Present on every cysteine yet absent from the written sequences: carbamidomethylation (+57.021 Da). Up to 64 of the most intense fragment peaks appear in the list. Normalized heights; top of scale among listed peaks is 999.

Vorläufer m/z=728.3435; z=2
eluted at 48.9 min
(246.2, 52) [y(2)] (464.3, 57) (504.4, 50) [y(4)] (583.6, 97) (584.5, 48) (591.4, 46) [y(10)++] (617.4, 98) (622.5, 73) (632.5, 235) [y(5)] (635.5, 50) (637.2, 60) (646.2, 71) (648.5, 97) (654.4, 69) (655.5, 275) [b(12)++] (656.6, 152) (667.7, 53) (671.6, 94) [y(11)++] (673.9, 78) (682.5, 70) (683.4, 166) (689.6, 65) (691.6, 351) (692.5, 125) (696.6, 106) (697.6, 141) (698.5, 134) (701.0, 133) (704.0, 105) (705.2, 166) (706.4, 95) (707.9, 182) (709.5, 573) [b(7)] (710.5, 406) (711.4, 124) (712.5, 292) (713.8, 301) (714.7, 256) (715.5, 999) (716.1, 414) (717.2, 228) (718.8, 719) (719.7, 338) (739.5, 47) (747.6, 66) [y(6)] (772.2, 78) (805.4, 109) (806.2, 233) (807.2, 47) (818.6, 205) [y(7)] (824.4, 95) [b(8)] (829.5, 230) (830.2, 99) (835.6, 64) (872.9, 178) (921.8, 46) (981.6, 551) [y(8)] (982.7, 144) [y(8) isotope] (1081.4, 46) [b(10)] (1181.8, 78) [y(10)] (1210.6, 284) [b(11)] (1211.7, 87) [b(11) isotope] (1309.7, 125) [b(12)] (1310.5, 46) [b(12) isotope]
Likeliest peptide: GGCSIYADKEEVK (prob. 99%)
PTMs: only the fixed ones | Monoisotopic mass: 1454.6711 Da | Share of listed intensity explained: 27% | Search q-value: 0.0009 | Protein: Peptidyl-prolyl cis-trans isomerase CYP7 (CPR7, P47103) | Order not shown by the fragments: S4-I5

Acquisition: Origin (species): Saccharomyces cerevisiae. The peptides result from digestion with trypsin. Source instrument: LTQ Orbitrap. Fragment m/z values are accurate only to about 0.5.